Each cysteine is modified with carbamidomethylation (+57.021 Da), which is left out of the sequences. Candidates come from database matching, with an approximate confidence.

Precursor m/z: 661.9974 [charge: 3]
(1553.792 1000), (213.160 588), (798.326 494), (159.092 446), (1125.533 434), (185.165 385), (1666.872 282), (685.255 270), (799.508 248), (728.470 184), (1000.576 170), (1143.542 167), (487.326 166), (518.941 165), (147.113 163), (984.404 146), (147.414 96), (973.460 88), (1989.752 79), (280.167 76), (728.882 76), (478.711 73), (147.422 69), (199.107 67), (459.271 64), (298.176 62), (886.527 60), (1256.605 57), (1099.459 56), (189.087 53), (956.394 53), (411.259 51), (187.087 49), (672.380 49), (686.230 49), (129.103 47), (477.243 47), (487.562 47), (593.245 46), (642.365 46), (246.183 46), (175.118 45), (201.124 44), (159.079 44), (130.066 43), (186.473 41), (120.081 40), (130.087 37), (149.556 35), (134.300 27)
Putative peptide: SETHDDLWNSAQIQLVK, probability 99%
PTMs: none
Chemical formula: C86H134N24O30
Calculated mass: 1982.9698 Da
Mass error: +0.3 ppm
Share of listed intensity explained: 40%
Bonds covered: 10 of 16
Ions assigned: [(129.103, "y1-H2O"), (130.087, "y1-NH3"), (147.113, "y1"), (159.092, "imm. W"), (189.087, "a2"), (246.183, "y2"), (487.326, "y4"), (593.245, "b10 2+"), (685.255, "b6"), (728.470, "y6"), (798.326, "b7"), (799.508, "y7"), (886.527, "y8"), (984.404, "b8"), (1000.576, "y9"), (1666.872, "y14")]

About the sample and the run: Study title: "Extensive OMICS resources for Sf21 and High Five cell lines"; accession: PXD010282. Organisms in this study: Spodoptera frugiperda and Trichoplusia ni. Sample conditions: strain: High Five; material: cells; extract: tryptic peptides, high pH reversed-phase prefractionated; method: MaxQuant Andromeda peak list, HCD FTMS. Digestion enzyme: trypsin. Fragment m/z values are singly charged equivalents where a charge could be assigned, and as recorded otherwise.